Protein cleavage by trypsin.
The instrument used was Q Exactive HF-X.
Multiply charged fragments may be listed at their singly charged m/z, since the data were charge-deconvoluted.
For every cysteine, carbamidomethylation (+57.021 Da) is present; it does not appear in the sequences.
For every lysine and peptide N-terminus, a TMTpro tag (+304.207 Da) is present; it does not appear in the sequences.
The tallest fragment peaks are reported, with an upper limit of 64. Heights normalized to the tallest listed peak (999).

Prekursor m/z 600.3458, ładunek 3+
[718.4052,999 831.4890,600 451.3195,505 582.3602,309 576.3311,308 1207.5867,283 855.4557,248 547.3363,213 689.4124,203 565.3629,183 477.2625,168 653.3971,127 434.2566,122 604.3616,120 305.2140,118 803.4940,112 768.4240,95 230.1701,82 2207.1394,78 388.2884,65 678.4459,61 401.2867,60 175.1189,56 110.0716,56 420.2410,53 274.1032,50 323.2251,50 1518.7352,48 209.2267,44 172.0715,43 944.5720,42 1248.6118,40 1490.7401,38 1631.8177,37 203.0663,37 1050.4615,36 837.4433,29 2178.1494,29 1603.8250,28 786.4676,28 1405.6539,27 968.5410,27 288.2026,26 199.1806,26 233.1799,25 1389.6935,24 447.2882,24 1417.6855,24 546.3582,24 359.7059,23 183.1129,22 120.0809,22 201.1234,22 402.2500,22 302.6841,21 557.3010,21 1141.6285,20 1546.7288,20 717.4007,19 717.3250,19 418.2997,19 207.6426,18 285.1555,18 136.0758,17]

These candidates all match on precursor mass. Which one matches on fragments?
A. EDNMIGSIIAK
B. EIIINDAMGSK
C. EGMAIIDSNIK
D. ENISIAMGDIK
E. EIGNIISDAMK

Answer E: EIGNIISDAMK. Matching b and y ions: 2 for A, 3 for B, 3 for C, 2 for D and 12 for E.

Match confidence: 0.99
Matched peaks:
int GN	172.0715
int IS-H2O	183.1129
int IS	201.1234
int SD	203.0663
int SDA	274.1032
int IGN	285.1555
cleaved tag	305.2140
b1	434.2566
y1	451.3195
b2	547.3363
y2	582.3602
b3	604.3616
y3	653.3971
b4	718.4052
y4	768.4240
a5	803.4940
b5	831.4890
y5-H2O	837.4433
y5	855.4557
b6	944.5720
y6	968.5410